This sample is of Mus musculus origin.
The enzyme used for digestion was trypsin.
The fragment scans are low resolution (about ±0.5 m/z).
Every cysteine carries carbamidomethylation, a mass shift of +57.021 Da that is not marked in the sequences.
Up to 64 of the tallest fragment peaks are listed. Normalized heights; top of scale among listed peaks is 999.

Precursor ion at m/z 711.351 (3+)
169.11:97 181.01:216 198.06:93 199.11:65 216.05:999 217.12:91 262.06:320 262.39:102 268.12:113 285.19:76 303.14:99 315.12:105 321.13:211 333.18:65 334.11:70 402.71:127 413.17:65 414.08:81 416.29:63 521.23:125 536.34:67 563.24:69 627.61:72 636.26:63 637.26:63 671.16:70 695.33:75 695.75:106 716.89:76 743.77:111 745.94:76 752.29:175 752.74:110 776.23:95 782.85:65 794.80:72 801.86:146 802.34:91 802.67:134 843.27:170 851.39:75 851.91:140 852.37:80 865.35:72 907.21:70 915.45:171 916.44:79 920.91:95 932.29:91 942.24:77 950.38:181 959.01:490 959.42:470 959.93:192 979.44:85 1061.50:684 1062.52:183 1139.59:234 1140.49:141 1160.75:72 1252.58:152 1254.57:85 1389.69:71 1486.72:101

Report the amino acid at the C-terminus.
The residue is lysine (K).

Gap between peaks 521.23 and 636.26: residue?
The residue matching the gap of 115.03 is aspartate (D), residue mass 115.03.

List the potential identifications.
  SQSQVVNHICSKQDSISSK (99%)

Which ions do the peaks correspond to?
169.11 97 ?
181.01 216 ?
198.06 93 b2-H2O
199.11 65 ?
216.05 999 b2
217.12 91 ?
262.06 320 ?
262.39 102 ?
268.12 113 ?
285.19 76 b3-H2O
303.14 99 b3
315.12 105 b6(2+)
321.13 211 y3
333.18 65 ?
334.11 70 ?
402.71 127 ?
413.17 65 b4-H2O
414.08 81 b4-NH3
416.29 63 y4-H2O
521.23 125 y5
536.34 67 ?
563.24 69 ?
627.61 72 ?
636.26 63 y6
637.26 63 ?
671.16 70 ?
695.33 75 ?
695.75 106 y12(2+)
716.89 76 ?
743.77 111 ?
745.94 76 ?
752.29 175 y13(2+)
752.74 110 ?
776.23 95 ?
782.85 65 ?
794.80 72 ?
801.86 146 y14(2+)
802.34 91 ?
802.67 134 ?
843.27 170 ?
851.39 75 ?
851.91 140 y15(2+)
852.37 80 a8
865.35 72 ?
907.21 70 ?
915.45 171 y16(2+)
916.44 79 ?
920.91 95 ?
932.29 91 ?
942.24 77 ?
950.38 181 ?
959.01 490 y17(2+)
959.42 470 ?
959.93 192 ?
979.44 85 y9
1061.50 684 ?
1062.52 183 ?
1139.59 234 y10
1140.49 141 y10 M+1
1160.75 72 ?
1252.58 152 y11
1254.57 85 ?
1389.69 71 y12
1486.72 101 ?

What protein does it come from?
Afamin (Afm, O89020), residues 280 to 298.

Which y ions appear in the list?
y3, y5, y6, y9, y10, y11, y12, y13, y14, y15, y16 and y17.

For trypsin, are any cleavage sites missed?
1; cleavage was missed after K12.

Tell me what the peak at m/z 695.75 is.
m/z 695.75 is assigned as y12(2+), that is, the last 12 residues (HICSKQDSISSK), charge 2+.